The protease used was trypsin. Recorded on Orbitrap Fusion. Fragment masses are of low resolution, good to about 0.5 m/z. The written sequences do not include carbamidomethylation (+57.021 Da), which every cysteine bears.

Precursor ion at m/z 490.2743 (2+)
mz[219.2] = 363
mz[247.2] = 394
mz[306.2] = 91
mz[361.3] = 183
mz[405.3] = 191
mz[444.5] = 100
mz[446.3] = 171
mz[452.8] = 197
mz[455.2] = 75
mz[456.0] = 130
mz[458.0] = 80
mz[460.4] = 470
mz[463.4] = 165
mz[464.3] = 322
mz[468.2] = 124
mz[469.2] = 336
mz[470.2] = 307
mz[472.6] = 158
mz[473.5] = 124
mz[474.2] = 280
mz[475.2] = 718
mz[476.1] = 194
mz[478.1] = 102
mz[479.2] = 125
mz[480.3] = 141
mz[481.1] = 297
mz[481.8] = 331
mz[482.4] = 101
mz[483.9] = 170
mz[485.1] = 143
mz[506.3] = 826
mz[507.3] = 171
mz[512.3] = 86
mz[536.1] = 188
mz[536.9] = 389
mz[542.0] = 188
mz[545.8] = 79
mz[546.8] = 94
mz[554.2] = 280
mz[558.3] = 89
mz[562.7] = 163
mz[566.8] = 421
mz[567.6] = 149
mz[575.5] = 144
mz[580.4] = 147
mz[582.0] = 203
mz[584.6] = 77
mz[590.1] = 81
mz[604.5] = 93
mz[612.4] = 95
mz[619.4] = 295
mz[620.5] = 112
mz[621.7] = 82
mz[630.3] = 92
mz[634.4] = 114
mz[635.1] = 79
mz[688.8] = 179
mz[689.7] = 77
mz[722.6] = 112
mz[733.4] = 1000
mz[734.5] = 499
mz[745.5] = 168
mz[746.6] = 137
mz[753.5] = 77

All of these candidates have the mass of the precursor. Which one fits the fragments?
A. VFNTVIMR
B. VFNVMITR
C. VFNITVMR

C.

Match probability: 0.98
Assigned peaks: 219.2 [a(2)], 247.2 [b(2)], 306.2 [y(2)], 361.3 [b(3)], 405.3 [y(3)], 474.2 [b(4)], 481.8 [precursor-H2O++], 506.3 [y(4)], 507.3 [y(4) isotope], 558.3 [b(5)-NH3], 619.4 [y(5)], 620.5 [y(5) isotope], 733.4 [y(6)], 734.5 [y(6) isotope]